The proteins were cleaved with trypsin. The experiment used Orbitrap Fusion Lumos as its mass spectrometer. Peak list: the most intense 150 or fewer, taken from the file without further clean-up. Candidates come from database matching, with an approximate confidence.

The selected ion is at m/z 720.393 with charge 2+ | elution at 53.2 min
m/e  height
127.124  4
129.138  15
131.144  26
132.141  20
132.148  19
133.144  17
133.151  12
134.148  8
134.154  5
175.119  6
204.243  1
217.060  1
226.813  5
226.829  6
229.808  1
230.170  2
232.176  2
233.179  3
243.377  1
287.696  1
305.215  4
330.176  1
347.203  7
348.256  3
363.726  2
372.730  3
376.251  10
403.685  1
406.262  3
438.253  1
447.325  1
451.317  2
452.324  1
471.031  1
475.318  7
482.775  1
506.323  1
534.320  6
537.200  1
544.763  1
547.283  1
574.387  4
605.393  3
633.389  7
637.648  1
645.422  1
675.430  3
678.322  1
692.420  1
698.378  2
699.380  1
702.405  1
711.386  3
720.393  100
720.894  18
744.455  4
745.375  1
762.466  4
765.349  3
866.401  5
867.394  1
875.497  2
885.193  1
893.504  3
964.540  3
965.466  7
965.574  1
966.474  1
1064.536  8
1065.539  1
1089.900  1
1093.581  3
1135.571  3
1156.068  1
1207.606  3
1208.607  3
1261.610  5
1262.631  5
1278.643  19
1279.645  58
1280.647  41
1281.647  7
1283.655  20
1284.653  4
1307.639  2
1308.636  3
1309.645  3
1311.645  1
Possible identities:
* (tmtpro)-AVVTSMAETAR [99%]
Mods: a TMTpro tag on the N-terminus
Elemental formula: C54[13C]7H107N15[15N]2O20S
Explained intensity: 58%
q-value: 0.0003
Measured neutral mass: 1438.771 Da
Residues the ladder does not order: T9-A10
Ion assignments:
127.124	tag reporter
129.138	tag reporter
131.144	tag reporter
132.141	tag reporter
132.148	tag reporter
133.144	tag reporter
133.151	tag reporter
134.148	tag reporter
134.154	tag reporter
175.119	y1
305.215	whole tag
330.176	y3-NH3
347.203	y3
348.256	a1
376.251	b1
447.325	a2
475.318	b2
547.283	y5
574.387	b3
675.430	b4
678.322	y6
711.386	parent-H2O(2+)
720.393	parent(2+)
720.894	parent(2+)+i
744.455	b5-H2O
762.466	b5
765.349	y7
866.401	y8
875.497	b6-H2O
893.504	b6
964.540	b7
965.466	y9
966.474	y9+i
1064.536	y10
1065.539	y10+i
1093.581	b8